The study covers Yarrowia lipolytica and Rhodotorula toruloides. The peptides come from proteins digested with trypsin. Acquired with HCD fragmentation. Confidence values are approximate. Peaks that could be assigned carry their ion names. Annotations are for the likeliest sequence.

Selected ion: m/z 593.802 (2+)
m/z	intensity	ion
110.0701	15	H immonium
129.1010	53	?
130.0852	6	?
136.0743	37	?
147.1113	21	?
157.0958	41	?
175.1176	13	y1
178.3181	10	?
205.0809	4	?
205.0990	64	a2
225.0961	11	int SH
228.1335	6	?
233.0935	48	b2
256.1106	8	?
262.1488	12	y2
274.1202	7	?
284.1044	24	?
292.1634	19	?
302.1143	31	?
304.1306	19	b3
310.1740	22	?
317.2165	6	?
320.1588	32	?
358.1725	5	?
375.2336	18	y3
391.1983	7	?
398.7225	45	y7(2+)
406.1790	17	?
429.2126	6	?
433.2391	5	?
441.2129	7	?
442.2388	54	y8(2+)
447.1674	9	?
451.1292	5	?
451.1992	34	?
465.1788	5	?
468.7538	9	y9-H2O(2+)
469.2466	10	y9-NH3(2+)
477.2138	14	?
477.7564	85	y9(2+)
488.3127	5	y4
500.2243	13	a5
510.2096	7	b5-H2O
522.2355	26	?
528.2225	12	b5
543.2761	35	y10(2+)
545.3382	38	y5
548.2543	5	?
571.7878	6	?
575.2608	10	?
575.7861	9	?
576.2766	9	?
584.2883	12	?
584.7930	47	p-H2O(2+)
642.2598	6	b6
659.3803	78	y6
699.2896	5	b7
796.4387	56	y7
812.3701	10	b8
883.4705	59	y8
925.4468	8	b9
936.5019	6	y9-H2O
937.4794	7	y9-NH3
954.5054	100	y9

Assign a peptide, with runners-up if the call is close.
TMASHNGILSR
Match confidence: 0.99

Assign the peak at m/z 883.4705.
Assignment for m/z 883.4705: y8, i.e. the last 8 residues (SHNGILSR), charge 1+.

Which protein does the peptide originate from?
Salivary gland secretion 1 (FGENESH: predicted gene_14.135, A0A0K3CM42, Rhodotorula toruloides), residues 210 to 220.